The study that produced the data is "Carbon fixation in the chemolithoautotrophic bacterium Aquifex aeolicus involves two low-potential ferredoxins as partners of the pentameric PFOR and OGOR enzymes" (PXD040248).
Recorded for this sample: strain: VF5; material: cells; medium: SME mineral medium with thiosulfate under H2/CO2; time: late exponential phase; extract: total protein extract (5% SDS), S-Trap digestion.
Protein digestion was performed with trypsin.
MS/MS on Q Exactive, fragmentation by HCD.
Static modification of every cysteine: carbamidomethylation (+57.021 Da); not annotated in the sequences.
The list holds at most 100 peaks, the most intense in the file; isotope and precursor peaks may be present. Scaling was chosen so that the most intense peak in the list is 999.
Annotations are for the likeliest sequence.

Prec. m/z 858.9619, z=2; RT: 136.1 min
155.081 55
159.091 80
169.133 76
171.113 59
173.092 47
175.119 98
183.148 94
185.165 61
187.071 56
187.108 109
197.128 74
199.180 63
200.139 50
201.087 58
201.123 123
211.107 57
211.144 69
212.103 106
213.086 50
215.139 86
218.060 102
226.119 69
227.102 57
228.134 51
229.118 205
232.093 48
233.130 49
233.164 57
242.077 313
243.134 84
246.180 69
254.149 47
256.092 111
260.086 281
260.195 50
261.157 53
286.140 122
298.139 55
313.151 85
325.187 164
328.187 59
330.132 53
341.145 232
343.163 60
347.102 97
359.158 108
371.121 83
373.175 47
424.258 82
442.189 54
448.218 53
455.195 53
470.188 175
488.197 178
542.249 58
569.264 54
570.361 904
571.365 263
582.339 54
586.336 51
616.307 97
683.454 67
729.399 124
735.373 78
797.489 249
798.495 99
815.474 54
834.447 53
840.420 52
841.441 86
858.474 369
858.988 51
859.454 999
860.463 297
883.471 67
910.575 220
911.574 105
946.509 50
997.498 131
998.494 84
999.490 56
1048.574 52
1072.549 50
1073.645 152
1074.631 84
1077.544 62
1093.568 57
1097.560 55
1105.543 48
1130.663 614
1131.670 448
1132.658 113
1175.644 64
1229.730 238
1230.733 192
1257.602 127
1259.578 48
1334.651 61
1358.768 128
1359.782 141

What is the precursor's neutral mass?
Applying (m/z − 1.00728) × 2 yields 1715.909 Da.

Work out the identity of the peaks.
246.180: y2+; 570.361: y5+; 683.454: y6+; 797.489: y7+; 910.575: y8+; 1073.645: y9+; 1130.663: y10+; 1229.730: y11+; 1358.768: y12+; 260.086: b3+; 359.158: b4+; 488.197: b5+; 242.077: b3-H2O+; 341.145: b4-H2O+; 470.188: b5-H2O+; 569.264: b6-H2O+; 232.093: a3+; 183.148: int. IP-CO; 187.108: int. SV; 200.139: int. IN-CO; 201.123: int. VE-CO; 211.107: int. VE-H2O; 211.144: int. IP; 212.103: int. PN; 228.134: int. IN; 229.118: int. VE; 286.140: int. EVG; 325.187: int. NIP; 328.187: int. VEV; 373.175: int. GSVE; 424.258: int. PNLV; 448.218: int. GYIN; 571.365: y5+ isotope; 798.495: y7+ isotope; 911.574: y8+ isotope; 1131.670: y10+ isotope; 1230.733: y11+ isotope; 1359.782: y12+ isotope

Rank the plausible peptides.
DGSVEVGYINIPNLVK [99%]